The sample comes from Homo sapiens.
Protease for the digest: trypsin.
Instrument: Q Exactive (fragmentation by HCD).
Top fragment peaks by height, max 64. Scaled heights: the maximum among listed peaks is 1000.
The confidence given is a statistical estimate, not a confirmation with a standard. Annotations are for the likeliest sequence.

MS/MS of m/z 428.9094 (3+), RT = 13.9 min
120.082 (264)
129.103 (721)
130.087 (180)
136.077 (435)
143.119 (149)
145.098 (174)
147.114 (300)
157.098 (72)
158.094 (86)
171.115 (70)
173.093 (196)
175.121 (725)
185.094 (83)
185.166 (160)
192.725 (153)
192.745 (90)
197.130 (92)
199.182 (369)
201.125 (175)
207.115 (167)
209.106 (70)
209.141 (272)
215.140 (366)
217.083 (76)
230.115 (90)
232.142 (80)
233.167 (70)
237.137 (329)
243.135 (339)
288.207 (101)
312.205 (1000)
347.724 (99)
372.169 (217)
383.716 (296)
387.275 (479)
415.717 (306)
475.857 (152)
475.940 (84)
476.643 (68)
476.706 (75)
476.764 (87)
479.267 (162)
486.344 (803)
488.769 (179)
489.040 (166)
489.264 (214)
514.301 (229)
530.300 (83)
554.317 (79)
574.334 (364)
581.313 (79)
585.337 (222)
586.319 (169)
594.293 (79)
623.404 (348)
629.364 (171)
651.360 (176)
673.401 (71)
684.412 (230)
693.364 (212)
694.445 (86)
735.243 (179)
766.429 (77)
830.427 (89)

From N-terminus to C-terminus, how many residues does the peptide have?
Number of residues: 11.

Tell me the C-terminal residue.
K = lysine.

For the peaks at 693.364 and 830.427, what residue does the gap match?
Gap 137.063: histidine (H), residue mass 137.059.

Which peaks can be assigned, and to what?
147.114 -> y1+ +K, 479.267 -> y4+ +KGM[Oxidation], 594.293 -> y5+ +D, 693.364 -> y6+ +V, 830.427 -> y7+ +H, 415.717 -> y7++, 586.319 -> y10++ +LEV, 129.103 -> y1-H2O+, 130.087 -> y1-NH3+, 530.300 -> y5-CH4SO+, 629.364 -> y6-CH4SO+, 766.429 -> y7-CH4SO+, 383.716 -> y7-CH4SO++, 554.317 -> y10-CH4SO++, 574.334 -> b5-H2O+, 673.401 -> b6-H2O+, 199.182 -> a2+

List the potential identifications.
ILEVHVDKGM[Oxidation]K [firm, 99%]

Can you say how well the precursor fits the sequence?
The calculated value is m/z 428.9042, and the resulting error is +12.1 ppm.